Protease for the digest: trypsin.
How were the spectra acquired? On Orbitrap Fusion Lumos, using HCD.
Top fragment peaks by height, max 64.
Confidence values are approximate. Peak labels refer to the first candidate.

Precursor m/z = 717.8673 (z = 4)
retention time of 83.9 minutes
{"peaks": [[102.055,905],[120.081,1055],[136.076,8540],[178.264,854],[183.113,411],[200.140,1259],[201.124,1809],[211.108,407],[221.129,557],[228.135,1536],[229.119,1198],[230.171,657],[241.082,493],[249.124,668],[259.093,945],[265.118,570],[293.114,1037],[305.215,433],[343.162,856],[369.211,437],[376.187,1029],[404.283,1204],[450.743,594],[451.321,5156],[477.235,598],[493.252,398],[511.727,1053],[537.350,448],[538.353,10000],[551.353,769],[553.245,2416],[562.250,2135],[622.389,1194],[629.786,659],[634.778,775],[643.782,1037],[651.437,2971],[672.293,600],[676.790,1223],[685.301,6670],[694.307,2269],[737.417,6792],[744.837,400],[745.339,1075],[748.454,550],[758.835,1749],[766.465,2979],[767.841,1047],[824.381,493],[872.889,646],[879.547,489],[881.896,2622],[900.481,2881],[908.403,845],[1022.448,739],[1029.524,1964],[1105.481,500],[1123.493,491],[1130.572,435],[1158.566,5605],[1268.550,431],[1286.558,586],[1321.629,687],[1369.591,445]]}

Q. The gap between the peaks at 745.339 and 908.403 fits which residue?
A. The distance between the peaks is 163.064, which fits the residue mass of tyrosine (Y), 163.063.

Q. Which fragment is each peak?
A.
451.321: y1 +K[TMTpro]
538.353: y2 +S
651.437: y3 +L
766.465: y4 +D
879.547: y5 +L
228.135: b2 +NL
493.252: b4 +QH
745.339: b6 +HD
908.403: b7 +Y
1022.448: b8 +N
511.727: b8++
1123.493: b9 +T
562.250: b9++
1286.558: b10 +Y
643.782: b10++
694.307: b11++ +T
767.841: b12++ +F
824.381: b13++ +L
881.896: b14++ +D
748.454: y4-H2O
211.108: b2-NH3
1105.481: b9-H2O
553.245: b9-H2O++
1268.550: b10-H2O
634.778: b10-H2O++
1369.591: b11-H2O
685.301: b11-H2O++
758.835: b12-H2O++
872.889: b14-H2O++
200.140: a2
183.113: internal LS-H2O
201.124: internal LS
221.129: internal TF-CO
229.119: internal LD
249.124: internal TF
265.118: internal TY
343.162: internal DLN
376.187: internal FLD
477.235: internal TFLD
120.081: imm F
136.076: imm Y
305.215: cleaved tag

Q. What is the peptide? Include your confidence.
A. NLQHHDYNTYTFLDLNLDLSK[TMTpro]
Confidence: high, 99%

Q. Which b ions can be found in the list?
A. b2, b4, b6, b7, b8, b9, b10, b11, b12, b13 and b14.

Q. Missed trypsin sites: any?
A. The peptide contains none.

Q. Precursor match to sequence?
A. Using the theoretical m/z of 717.8676, one obtains an error of -0.5 ppm.

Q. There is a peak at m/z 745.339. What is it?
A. m/z 745.339 is due to b6, that is, the first 6 residues (NLQHHD), charge 1+.